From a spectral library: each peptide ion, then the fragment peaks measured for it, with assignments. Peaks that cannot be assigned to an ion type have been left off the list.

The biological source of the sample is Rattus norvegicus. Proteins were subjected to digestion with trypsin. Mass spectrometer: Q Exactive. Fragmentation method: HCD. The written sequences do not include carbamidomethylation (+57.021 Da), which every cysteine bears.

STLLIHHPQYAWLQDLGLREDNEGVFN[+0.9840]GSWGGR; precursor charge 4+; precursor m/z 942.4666
159.092 : 28 immonium W
189.087 : 15 b2
275.126 : 18 HH internal
284.160 : 42 b3-H2O
302.171 : 28 b3
415.257 : 22 b4
441.199 : 19 y8 2+
595.819 : 26 b10 2+
619.295 : 100 y6
631.337 : 61 b11 2+
665.400 : 20 b6
724.378 : 25 b12 2+
734.322 : 89 y7
802.458 : 39 b7
881.390 : 91 y8
925.921 : 25 y17 2+
982.465 : 39 y18 2+
1037.481 : 21 y10
1039.976 : 33 y19 2+
1095.496 : 22 y20-NH3 2+
1104.010 : 52 y20 2+
1160.557 : 33 y21 2+
1253.585 : 25 y22 2+
1261.668 : 31 b11
1394.207 : 24 b24 2+
1483.183 : 25 y26 2+
Confidence in the match: 99%

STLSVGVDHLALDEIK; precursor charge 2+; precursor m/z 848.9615
147.113 : 23 y1
161.092 : 9 a2
171.076 : 8 b2-H2O
189.087 : 26 b2
201.123 : 10 LS internal
260.197 : 28 y2
284.161 : 40 b3-H2O
302.171 : 12 b3
371.189 : 47 b4-H2O
470.262 : 12 b5-H2O
504.267 : 13 y4
605.328 : 13 y11 2+
617.351 : 10 y5
654.860 : 9 y12 2+
688.388 : 23 y6
698.377 : 16 y13 2+
754.918 : 14 y14 2+
801.468 : 14 y7
839.953 : 8 precursor-H2O 2+
896.451 : 8 b9
938.531 : 27 y8
1009.530 : 11 b10
1053.555 : 38 y9
1080.570 : 11 b11
1152.623 : 12 y10
1193.658 : 7 b12
1209.646 : 100 y11
1395.747 : 31 y13
1437.721 : 25 b14
1550.797 : 8 b15
Confidence in the match: 99%

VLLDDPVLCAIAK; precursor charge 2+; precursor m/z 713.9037
147.113 : 36 y1
185.165 : 100 a2
199.181 : 15 LL-CO internal
201.124 : 16 y2-NH3
213.160 : 98 b2
227.176 : 14 LL internal
229.119 : 13 LD internal
342.201 : 12 LLD internal
344.145 : 20 LDD internal
562.302 : 18 y5
675.380 : 16 y6
871.505 : 63 y8
986.530 : 21 y9
1101.560 : 42 y10
1214.643 : 45 y11
Confidence in the match: 99%